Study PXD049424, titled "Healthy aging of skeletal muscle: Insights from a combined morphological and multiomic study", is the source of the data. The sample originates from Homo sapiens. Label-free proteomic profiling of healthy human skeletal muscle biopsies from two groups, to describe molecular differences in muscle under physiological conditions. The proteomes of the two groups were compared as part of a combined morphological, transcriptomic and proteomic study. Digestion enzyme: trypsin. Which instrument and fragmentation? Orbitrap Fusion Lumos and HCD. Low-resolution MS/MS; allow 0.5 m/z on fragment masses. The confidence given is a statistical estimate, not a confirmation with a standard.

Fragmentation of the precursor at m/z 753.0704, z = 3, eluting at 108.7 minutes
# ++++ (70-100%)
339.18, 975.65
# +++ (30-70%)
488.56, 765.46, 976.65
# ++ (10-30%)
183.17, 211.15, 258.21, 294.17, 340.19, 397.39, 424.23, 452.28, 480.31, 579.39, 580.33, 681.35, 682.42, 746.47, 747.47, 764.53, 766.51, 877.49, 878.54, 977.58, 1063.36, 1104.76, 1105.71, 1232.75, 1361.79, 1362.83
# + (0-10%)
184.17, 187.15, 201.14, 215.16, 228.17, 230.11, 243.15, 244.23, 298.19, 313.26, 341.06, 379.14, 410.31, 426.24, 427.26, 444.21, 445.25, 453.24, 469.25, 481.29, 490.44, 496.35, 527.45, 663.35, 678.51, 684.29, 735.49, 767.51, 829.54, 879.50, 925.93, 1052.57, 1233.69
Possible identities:
1. EVQLQ[Ammonia-loss]TTIEGAEPISVVWFK	less likely, 30%
2. another sequence or form	more likely than not, 70%
What each peak is: 294.17 = y2; 480.31 = y3; 579.39 = y4; 678.51 = y5; 765.46 = y6; 878.54 = y7; 975.65 = y8; 488.56 = y8²⁺; 1104.76 = y9; 1232.75 = y11; 1361.79 = y12; 211.15 = b2-H2O; 339.18 = b3-H2O; 452.28 = b4-H2O; 201.14 = a2; 681.35 = y12²⁺ or b13-H2O²⁺; 481.29 = y3+i; 766.51 = y6+i; 976.65 = y8+i; 1105.71 = y9+i; 1233.69 = y11+i